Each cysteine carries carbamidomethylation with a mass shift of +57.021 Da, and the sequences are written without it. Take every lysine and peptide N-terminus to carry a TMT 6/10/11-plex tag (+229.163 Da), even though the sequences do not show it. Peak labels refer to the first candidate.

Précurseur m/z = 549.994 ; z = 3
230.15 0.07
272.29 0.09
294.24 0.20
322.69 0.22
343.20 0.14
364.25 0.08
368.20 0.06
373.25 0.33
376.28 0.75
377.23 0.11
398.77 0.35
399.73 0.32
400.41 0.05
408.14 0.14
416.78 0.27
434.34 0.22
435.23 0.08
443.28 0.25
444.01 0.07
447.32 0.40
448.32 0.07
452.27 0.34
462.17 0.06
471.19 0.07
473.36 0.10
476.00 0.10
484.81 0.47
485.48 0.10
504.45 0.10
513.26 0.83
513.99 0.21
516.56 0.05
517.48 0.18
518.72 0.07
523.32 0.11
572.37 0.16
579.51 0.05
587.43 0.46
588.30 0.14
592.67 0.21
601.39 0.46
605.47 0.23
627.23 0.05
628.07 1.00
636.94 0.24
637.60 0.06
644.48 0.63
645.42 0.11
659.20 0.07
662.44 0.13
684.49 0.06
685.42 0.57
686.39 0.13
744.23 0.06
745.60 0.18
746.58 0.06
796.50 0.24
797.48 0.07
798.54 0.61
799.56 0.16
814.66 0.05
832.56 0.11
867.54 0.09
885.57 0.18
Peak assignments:
y1 +K 376.28
y2 +A 447.32
y4 +GT 605.47
y5 +G 662.44
b3 +NVE 572.37
b4 +L 685.42
b5 +L 798.54
b6 +S 885.57
b10++ 601.39
b11++ +A 636.94
y7-H2O++ 416.78
b6-H2O 867.54
b6-H2O++ 434.34
b7-H2O++ 484.81
b8-H2O++ 513.26
b11-H2O++ 628.07
b2 or b6++ 443.28
y1 isotope 377.23
y2 isotope 448.32
b4 isotope 686.39
b5 isotope 799.56
Candidate: NVELLSTGGTAK 99%
Modifications: only the fixed ones; Elemental formula: C66[13C]8H128N16[15N]2O23; Matched intensity: 54%; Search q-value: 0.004; Neutral mass: 1646.960 Da; Order taken from the database: N1-E3, G9-T10

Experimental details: The analysed material came from Pelagomonas calceolata. Conditions of this sample: strain: CCMP1756; material: cells; medium: Aquil synthetic seawater; mixed conditions: iron replete, deplete and resupply at high and low light, day and night, plus pooled reference; fraction: 3. The peptides result from digestion with trypsin. Precursors were fragmented using CID; instrument: LTQ Orbitrap Velos. The fragment scans are low resolution (about ±0.5 m/z).